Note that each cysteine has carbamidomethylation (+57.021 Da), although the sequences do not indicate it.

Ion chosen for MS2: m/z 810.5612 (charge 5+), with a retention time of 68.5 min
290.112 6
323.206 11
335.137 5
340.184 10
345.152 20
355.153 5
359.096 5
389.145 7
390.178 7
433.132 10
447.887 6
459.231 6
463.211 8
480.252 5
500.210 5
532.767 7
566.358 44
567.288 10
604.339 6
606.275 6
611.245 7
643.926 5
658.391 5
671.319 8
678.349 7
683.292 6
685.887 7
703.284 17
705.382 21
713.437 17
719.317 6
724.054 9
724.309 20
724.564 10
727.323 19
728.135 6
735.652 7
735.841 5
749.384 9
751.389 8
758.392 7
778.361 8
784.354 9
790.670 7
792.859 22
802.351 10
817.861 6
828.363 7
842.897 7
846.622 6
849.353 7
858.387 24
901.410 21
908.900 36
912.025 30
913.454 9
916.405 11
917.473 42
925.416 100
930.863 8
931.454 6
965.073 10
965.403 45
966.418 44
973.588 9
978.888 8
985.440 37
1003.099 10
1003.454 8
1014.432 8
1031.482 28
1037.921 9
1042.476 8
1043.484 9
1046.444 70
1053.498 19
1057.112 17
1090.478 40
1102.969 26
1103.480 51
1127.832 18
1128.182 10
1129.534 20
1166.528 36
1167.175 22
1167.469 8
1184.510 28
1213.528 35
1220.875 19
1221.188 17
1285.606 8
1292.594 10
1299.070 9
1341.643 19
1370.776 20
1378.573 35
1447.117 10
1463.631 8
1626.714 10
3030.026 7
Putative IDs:
#1 FAGNYDLVYLHCEVYLCDTMNEKCKPTCSGTRF, 99%
Modified residues: only the fixed ones
Chemical formula: C175H262N46O55S5
Calculated monoisotopic mass: 4047.7722 Da
Error: -0.6 ppm
Backbone bonds with an ion: 22 of 32
Protein: Uromodulin (UMOD, P07911)
Protein positions: 555-587
Protein's organism: Homo sapiens
Labelled peaks: [(480.252, "y4"), (567.288, "y5"), (727.323, "y6"), (828.363, "y7"), (925.416, "y8"), (463.211, "y8++"), (1053.498, "y9"), (1213.528, "y10"), (1341.643, "y11"), (671.319, "y11++"), (447.887, "y11+++"), (735.841, "y12++"), (792.859, "y13++"), (858.387, "y14++"), (908.900, "y15++"), (606.275, "y15+++"), (966.418, "y16++"), (1046.444, "y17++"), (1102.969, "y18++"), (735.652, "y18+++"), (1184.510, "y19++"), (1378.573, "y22++"), (1447.117, "y23++"), (965.073, "y23+++"), (1057.112, "y25+++"), (1127.832, "y27+++"), (390.178, "b4"), (1043.484, "b9"), (355.153, "y6-H2O++"), (784.354, "y13-NH3++"), (1037.921, "y17-NH3++"), (389.145, "CEV internal"), (1103.480, "y18++ isotope")]

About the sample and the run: Sample organism: Homo sapiens. Recorded for this sample: material: urine; method: MStern blot, Q Exactive, 75 min gradient, DDA. How were the ions fragmented? By HCD.